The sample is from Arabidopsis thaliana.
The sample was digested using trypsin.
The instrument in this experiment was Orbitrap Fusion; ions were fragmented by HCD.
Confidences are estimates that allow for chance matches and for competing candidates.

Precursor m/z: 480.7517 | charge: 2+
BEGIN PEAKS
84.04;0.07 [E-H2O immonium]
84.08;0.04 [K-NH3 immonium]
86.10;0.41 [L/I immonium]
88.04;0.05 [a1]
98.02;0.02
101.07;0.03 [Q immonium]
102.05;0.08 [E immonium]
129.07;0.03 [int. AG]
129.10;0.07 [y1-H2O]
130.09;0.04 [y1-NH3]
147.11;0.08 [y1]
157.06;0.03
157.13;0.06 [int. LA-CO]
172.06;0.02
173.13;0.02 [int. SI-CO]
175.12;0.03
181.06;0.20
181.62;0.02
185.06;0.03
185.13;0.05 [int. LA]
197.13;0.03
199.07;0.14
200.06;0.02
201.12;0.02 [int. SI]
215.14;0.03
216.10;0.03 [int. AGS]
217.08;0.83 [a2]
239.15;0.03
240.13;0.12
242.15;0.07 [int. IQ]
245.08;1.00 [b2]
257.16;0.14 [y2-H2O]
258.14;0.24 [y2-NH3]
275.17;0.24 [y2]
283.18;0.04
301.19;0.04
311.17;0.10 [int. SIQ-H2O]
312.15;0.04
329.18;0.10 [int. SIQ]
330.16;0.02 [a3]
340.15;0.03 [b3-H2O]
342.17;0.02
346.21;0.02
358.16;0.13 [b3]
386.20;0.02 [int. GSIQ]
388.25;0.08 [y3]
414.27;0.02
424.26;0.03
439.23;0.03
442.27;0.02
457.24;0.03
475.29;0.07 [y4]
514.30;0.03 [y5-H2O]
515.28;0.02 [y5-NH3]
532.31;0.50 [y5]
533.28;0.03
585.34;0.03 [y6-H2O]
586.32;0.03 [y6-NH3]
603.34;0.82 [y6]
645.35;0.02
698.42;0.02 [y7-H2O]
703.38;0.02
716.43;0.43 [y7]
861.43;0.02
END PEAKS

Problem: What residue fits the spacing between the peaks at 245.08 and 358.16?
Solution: The observed gap, 113.08, agrees with the residue mass of leucine or isoleucine (L/I), 113.08.

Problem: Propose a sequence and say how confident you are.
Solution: DELAGSIQK
Confidence: very strong

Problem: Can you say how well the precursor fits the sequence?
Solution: The calculated m/z comes out at 480.7535, for an error of -3.7 ppm.